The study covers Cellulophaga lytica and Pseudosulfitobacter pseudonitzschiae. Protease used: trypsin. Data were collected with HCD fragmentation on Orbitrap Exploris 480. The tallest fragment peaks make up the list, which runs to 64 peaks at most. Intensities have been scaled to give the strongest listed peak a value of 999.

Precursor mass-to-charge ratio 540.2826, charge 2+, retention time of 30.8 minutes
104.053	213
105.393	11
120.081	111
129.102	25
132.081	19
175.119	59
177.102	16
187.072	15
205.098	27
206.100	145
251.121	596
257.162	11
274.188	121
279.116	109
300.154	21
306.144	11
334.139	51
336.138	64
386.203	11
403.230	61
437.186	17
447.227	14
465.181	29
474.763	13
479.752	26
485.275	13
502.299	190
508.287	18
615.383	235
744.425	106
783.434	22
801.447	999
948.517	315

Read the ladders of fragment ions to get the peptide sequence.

The precursor at m/z 540.2826 with charge 2+ has a neutral mass of 1078.551 Da.

y ions read from the C-terminal end; the starting point is water plus a proton (19.018):
y1 175.119: +156.101 = R
y2 274.188: +99.069 = V
y3 403.230: +129.042 = E
y4 502.299: +99.069 = V
y5 615.383: +113.084 = L/I
y6 744.425: +129.042 = E
y7 801.447: +57.022 = G
y8 948.517: +147.070 = F
The gap from the last y ion to the whole peptide (MH+) is 131.04, which corresponds to M

From a start of one proton (1.007), the b ions read from the N-terminal end:
b2 279.116: +278.109 = a gap that fits D + Y, or F + M (order open)
b3 336.138: +57.022 = G
b4 465.181: +129.043 = E

With a calculated mass of 1078.548 Da, MFGEIVEVR is the matched peptide. The steps do not tell L from I, so the letters chosen there are not shown by the ladders.

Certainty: high, 99%
Peak assignments: [(104.053, "immonium M"), (120.081, "immonium F"), (175.119, "y1"), (177.102, "int(FG-28)"), (187.072, "int(GE)"), (205.098, "int(FG)"), (251.121, "a2"), (257.162, "y2-17"), (274.188, "y2"), (279.116, "b2"), (300.154, "int(GEI)"), (334.139, "int(FGE)"), (336.138, "b3"), (386.203, "y3-17"), (403.230, "y3"), (437.186, "a4"), (447.227, "int(FGEI)"), (465.181, "b4"), (474.763, "y8^2+"), (485.275, "y4-17"), (502.299, "y4"), (615.383, "y5"), (744.425, "y6"), (783.434, "y7-18"), (801.447, "y7"), (948.517, "y8")]